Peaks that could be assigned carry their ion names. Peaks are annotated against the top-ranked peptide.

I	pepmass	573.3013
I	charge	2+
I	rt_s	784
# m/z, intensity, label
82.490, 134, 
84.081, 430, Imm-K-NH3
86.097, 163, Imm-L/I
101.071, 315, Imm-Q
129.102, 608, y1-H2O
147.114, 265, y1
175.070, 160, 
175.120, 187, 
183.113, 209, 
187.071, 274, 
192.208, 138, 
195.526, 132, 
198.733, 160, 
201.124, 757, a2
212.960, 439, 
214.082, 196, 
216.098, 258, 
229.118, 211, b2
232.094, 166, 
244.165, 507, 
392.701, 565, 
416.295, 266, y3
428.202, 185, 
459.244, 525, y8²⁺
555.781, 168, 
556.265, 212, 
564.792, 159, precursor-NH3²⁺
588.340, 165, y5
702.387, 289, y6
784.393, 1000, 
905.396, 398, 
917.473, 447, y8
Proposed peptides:
1. EVSQNGDLRK [very strong]
Modified residues: none | Formula: C46H80N16O18 | Monoisotopic mass: 1144.5836 Da | Precursor error: +3.8 ppm | Intensity explained: 46% | Bond coverage: 5 of 9 | Source protein: Alpha-aminoadipic semialdehyde synthase, mitochondrial (AASS, A8E657) | Location: 250-259

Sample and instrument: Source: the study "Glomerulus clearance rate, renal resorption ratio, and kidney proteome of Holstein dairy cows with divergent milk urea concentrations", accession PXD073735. Sample origin: Bos taurus. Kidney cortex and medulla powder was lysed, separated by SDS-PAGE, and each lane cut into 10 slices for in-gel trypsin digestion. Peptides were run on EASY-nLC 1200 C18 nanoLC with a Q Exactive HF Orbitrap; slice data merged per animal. Sample details: strain: German Holstein; material: kidney cortex and medulla; medium: total mixed ration, 15% crude protein. The peptides result from digestion with trypsin. Acquired on Q Exactive HF.